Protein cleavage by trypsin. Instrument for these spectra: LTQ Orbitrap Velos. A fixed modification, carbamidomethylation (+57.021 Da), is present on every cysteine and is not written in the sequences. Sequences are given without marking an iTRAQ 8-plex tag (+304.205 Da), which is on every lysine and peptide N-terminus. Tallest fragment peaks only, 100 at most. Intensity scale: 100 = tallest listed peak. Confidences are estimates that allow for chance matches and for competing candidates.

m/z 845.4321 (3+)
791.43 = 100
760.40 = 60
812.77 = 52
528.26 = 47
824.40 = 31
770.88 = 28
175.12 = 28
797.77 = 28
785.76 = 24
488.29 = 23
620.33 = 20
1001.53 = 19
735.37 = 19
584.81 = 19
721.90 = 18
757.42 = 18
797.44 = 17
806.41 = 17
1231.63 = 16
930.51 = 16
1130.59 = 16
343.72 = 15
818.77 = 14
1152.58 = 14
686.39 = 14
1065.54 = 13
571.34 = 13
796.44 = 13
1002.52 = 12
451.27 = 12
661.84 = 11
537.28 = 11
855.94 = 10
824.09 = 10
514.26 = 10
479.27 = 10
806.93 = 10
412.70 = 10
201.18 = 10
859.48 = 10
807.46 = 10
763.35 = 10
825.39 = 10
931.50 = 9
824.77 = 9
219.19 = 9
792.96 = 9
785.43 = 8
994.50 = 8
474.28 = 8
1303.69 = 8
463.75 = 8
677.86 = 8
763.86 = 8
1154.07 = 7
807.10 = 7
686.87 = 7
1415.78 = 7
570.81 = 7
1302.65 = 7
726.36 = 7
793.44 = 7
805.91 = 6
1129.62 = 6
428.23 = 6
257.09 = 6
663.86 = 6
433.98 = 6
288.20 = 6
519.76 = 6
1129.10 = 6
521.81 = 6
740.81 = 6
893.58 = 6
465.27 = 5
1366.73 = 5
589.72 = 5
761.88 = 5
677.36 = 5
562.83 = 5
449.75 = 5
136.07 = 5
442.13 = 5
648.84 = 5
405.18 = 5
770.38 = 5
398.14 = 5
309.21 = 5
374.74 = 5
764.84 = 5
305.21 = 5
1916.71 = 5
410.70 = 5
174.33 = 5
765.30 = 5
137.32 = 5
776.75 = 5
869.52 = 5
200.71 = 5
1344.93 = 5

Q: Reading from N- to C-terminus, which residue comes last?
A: The residue is arginine (R).

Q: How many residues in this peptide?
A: Residue count: 19.

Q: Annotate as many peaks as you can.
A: {"y(1)+ +R": 175.12, "y(2)+ +L": 288.20, "y(3)+ +Y": 451.27, "y(6)+ +PM(ox)E": 824.40, "y(6)++": 412.70, "y(8)+ +AV": 994.50, "y(9)+ +A": 1065.54, "b(2)++ +RR": 309.21, "b(4)++ +S(ph)A": 428.23, "b(5)++ +A": 463.75, "b(6)++ +E": 528.26, "b(7)++ +I": 584.81, "b(8)++ +A": 620.33, "b(10)++ +TE": 735.37, "b(11)++ +A": 770.88, "b(12)++ +A": 806.41, "b(13)++ +V": 855.94, "y(6)-CH4SO+": 760.40, "y(9)-CH4SO+": 1001.53, "y(11)-CH4SO+": 1231.63, "b(3)-H3PO4++": 343.72, "b(6)-H3PO4++": 479.27, "b(6)-NH3++": 519.76, "b(8)-H3PO4++": 571.34, "b(9)-H2O++": 661.84, "b(10)-H3PO4++": 686.39, "b(10)-H2O++": 726.36, "b(11)-H3PO4++": 721.90, "b(11)-H2O++": 761.88, "b(12)-H3PO4++": 757.42, "parent-H3PO4+++": 812.77, "parent-CH4SO+++": 824.09, "imm. Y": 136.07, "whole tag": 305.21}

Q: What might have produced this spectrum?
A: RRS(ph)AAEIATEAAVPM(ox)EYLR (99%)